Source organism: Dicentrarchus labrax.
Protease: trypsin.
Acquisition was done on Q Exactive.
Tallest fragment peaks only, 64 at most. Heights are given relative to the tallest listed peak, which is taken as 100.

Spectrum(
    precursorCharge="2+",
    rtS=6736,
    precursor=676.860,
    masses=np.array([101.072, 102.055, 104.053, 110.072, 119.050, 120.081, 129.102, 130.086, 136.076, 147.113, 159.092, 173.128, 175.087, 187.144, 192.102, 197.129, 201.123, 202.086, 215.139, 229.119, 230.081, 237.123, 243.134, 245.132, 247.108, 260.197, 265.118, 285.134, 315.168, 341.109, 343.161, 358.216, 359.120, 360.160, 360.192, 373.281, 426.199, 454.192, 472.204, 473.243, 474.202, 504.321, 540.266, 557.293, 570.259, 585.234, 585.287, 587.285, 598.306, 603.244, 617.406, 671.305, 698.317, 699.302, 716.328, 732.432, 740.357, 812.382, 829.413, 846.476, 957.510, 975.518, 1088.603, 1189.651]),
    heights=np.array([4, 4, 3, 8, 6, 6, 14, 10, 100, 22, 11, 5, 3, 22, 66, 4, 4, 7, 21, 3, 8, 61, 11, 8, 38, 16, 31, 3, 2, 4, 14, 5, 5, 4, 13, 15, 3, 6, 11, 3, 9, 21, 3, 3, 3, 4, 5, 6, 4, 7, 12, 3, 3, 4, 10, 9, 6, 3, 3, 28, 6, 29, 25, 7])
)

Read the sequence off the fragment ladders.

In neutral form, the 2+ precursor at m/z 676.860 has a mass of 1351.705 Da.

In the y series, reading runs from the C-terminus and begins at water plus a proton (19.018):
y1 147.113: +128.095 = K
y2 260.197: +113.084 = L/I
y3 373.281: +113.084 = L/I
y4 504.321: +131.040 = M
y5 617.406: +113.085 = L/I
y6 732.432: +115.026 = D
y7 846.476: +114.044 = N
y8 975.518: +129.042 = E
y9 1088.603: +113.085 = L/I
y10 1189.651: +101.048 = T
Gap from the last y ion to MH+: 163.06 = Y

For the matched peptide, YTLENDIMLLK, the calculated mass is 1351.706 Da. The ladders do not distinguish L from I.

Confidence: 0.99
Assignments:
  102.055 imm(E)
  104.053 imm(M)
  129.102 y1-H2O
  130.086 y1-NH3
  136.076 imm(Y)
  147.113 y1
  187.144 int TL-CO
  197.129 int TL-H2O
  201.123 int DI-CO
  215.139 int TL
  229.119 int DI
  237.123 a2
  243.134 int LE
  245.132 int IM
  247.108 b2-H2O
  260.197 y2
  265.118 b2
  341.109 int END-H2O
  343.161 int NDI
  358.216 int IML
  359.120 int END
  360.160 int DIM
  360.192 b3-H2O
  373.281 y3
  472.204 int LEND
  473.243 int DIML
  474.202 int NDIM
  504.321 y4
  617.406 y5
  732.432 y6
  846.476 y7
  957.510 y8-H2O
  975.518 y8
  1088.603 y9
  1189.651 y10